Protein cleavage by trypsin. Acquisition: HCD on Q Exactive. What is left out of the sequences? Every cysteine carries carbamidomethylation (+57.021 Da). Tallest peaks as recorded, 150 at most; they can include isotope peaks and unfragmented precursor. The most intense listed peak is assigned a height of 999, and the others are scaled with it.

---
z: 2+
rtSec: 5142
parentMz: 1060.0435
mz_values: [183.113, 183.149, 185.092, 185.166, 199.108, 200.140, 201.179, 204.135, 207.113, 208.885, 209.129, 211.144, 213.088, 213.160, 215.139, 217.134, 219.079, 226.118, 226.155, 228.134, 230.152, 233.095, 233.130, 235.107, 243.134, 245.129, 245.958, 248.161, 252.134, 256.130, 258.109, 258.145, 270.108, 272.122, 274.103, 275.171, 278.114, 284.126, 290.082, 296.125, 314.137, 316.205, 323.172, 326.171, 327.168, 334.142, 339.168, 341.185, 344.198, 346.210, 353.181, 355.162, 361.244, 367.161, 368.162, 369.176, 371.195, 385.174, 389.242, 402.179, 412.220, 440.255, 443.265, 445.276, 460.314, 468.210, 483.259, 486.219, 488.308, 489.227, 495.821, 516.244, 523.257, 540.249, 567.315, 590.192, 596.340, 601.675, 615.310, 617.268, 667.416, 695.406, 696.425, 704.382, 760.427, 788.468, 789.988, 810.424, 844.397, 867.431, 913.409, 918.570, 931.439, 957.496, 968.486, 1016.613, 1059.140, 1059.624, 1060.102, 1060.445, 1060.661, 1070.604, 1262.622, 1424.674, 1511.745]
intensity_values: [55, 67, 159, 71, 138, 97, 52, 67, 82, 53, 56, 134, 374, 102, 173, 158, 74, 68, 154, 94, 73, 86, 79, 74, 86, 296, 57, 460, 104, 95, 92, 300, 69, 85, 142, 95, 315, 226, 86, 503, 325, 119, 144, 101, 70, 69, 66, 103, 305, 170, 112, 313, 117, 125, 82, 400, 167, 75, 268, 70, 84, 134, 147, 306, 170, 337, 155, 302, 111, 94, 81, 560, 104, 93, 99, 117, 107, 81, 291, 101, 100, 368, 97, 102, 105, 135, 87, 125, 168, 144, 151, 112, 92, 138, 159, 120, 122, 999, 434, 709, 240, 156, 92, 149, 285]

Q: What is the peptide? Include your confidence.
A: KPDAALVDFLCENADVITK
Estimated confidence: 0.98
Other contenders: none in contention

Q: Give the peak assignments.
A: 516.244 is y9-H2O^2; 248.161 is y2; 695.406 is b7; 355.162 is internal PDAA; 284.126 is internal PDA; 460.314 is y4; 371.195 is internal DAAL; 1070.604 is b10; 483.259 is b5; 226.155 is b2; 1424.674 is y12; 323.172 is b3-H2O; 957.496 is b9; 810.424 is b8; 361.244 is y3; 596.340 is b6; 760.427 is y7; 341.185 is b3; 667.416 is a7; 567.315 is internal PDAALV; 258.109 is internal DAA; 412.220 is b4; 230.152 is y2-H2O; 209.129 is b2-NH3

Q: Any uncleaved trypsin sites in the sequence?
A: Zero missed sites.

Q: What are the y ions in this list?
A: y2, y3, y4, y7 and y12.

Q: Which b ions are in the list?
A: b2, b3, b4, b5, b6, b7, b8, b9 and b10.